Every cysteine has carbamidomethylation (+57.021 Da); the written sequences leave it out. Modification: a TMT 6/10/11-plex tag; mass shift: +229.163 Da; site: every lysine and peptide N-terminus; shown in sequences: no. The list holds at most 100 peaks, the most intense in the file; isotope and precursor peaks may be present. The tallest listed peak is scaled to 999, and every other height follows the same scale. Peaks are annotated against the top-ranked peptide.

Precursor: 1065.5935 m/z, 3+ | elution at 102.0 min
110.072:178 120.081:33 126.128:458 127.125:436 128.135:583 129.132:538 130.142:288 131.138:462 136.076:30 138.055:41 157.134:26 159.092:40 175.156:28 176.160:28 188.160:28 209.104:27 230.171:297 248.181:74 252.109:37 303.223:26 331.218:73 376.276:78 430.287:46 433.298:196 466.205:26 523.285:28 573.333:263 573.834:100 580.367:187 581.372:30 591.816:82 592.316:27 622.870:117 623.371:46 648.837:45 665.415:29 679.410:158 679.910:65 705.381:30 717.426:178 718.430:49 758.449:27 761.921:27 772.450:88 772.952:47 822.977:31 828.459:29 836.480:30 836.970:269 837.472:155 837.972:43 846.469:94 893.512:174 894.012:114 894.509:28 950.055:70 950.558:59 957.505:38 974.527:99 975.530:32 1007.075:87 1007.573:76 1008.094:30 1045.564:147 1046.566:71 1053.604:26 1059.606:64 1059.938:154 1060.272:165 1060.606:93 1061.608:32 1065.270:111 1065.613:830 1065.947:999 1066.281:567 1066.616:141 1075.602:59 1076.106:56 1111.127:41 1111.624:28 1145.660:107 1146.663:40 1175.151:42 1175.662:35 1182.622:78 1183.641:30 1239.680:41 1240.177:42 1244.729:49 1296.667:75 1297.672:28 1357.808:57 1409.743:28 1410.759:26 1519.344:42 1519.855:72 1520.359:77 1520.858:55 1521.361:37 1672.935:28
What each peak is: 376.276 = y(1)+ +K, 433.298 = y(2)+ +G, 580.367 = y(3)+ +F, 717.426 = y(4)+ +H, 846.469 = y(5)+ +E, 974.527 = y(6)+ +Q, 1045.564 = y(7)+ +A, 523.285 = y(7)++, 1182.622 = y(8)+ +H, 591.816 = y(8)++, 1296.667 = y(9)+ +N, 648.837 = y(9)++, 1409.743 = y(10)+ +L, 705.381 = y(10)++, 761.921 = y(11)++ +L, 331.218 = b(1)+ +T, 430.287 = b(2)+ +V, 1145.660 = b(7)+, 573.333 = b(7)++, 1244.729 = b(8)+ +V, 622.870 = b(8)++, 1357.808 = b(9)+ +I, 679.410 = b(9)++, 772.450 = b(10)++ +W, 1672.935 = b(11)+ +E, 836.970 = b(11)++, 893.512 = b(12)++ +L, 950.055 = b(13)++ +L, 1007.075 = b(14)++ +N, 1075.602 = b(15)++ +H, 1111.127 = b(16)++ +A, 1175.151 = b(17)++ +Q, 1239.680 = b(18)++ +E, 828.459 = y(5)-H2O+, 957.505 = y(6)-NH3+, 303.223 = a(1)+, 209.104 = HA internal, 252.109 = NH internal, 466.205 = HAQE internal, 110.072 = immonium H, 120.081 = immonium F, 159.092 = immonium W, 230.171 = tag ion, 126.128 = reporter, 127.125 = reporter, 128.135 = reporter, 129.132 = reporter, 130.142 = reporter, 131.138 = reporter, 573.834 = b(7)++ M+1, 581.372 = y(3)+ M+1, 592.316 = y(8)++ M+1, 623.371 = b(8)++ M+1, 679.910 = b(9)++ M+1, 718.430 = y(4)+ M+1, 772.952 = b(10)++ M+1, 837.472 = b(11)++ M+1, 837.972 = b(11)++ M+2, 894.012 = b(12)++ M+1, 894.509 = b(12)++ M+2, 950.558 = b(13)++ M+1, 975.530 = y(6)+ M+1, 1007.573 = b(14)++ M+1, 1046.566 = y(7)+ M+1, 1076.106 = b(15)++ M+1, 1111.624 = b(16)++ M+1, 1146.663 = b(7)+ M+1, 1175.662 = b(17)++ M+1, 1240.177 = b(18)++ M+1, 1297.672 = y(9)+ M+1
Candidate: TVGGKEDVIWELLNHAQEHFGK, near certain
Mods: only the fixed ones
Formula: C137[13C]12H231N34[15N]3O40
Theoretical neutral mass: 3193.7493 Da
Precursor mass error: +2.9 ppm
Matched intensity: 67%
Backbone bonds with an ion: 17 of 21
From protein: Serotransferrin (TF, Q29443)
Order taken from the database: G3-D7

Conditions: The biological material was derived from Bos taurus. The sample: material: serum. The enzyme used for digestion was trypsin. Spectra were acquired on Q Exactive.